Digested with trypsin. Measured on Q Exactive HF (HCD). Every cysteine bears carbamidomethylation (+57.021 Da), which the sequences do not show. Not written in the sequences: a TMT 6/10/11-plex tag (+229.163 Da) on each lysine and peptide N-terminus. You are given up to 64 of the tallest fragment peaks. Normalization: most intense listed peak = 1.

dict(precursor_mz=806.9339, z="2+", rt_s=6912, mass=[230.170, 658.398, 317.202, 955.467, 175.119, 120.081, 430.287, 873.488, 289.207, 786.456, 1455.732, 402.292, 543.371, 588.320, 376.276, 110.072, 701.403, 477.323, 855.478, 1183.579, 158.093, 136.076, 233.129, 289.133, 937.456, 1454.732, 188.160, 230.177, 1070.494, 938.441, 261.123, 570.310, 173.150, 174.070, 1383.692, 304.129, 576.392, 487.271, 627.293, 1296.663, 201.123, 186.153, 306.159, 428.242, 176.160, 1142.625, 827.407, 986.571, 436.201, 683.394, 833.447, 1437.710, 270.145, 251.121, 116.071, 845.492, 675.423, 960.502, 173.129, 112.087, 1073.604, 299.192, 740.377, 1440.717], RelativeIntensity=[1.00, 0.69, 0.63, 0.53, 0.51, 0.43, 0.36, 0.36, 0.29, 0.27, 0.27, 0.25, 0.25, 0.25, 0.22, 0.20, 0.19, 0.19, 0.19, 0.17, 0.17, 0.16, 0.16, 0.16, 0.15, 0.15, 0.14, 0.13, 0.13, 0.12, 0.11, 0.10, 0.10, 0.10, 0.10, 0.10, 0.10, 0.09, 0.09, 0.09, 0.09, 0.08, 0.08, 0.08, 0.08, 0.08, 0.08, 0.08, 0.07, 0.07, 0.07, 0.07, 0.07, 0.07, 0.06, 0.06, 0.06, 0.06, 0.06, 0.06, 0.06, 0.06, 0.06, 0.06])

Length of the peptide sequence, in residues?
Length: 12 residues.

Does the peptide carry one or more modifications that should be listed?
No modification to report.

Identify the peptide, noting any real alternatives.
SILDQSISSFMR (almost certain, 99%)

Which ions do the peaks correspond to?
230.17 is intact tag, 658.40 is b4, 317.20 is b1, 955.47 is y8, 175.12 is y1, 120.08 is immonium F, 430.29 is b2, 873.49 is b6, 289.21 is a1, 786.46 is b5, 402.29 is a2, 543.37 is b3, 855.48 is b6-H2O, 1183.58 is y10, 158.09 is y1-NH3, 289.13 is y2-NH3, 937.46 is y8-H2O, 1070.49 is y9, 938.44 is y8-NH3, 627.29 is y5, 1296.66 is y11, 201.12 is int(SI), 306.16 is y2, 1142.63 is b9-H2O, 827.41 is y7, 986.57 is b7, 436.20 is y3-NH3, 845.49 is a6, 173.13 is int(SI-CO), 112.09 is immonium R-NH3, 1073.60 is b8, 740.38 is y6

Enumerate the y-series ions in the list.
y1, y2, y5, y6, y7, y8, y9, y10 and y11.

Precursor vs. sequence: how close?
The error is +2.4 ppm relative to the theoretical m/z of 806.9319.

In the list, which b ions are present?
b1, b2, b3, b4, b5, b6, b7 and b8.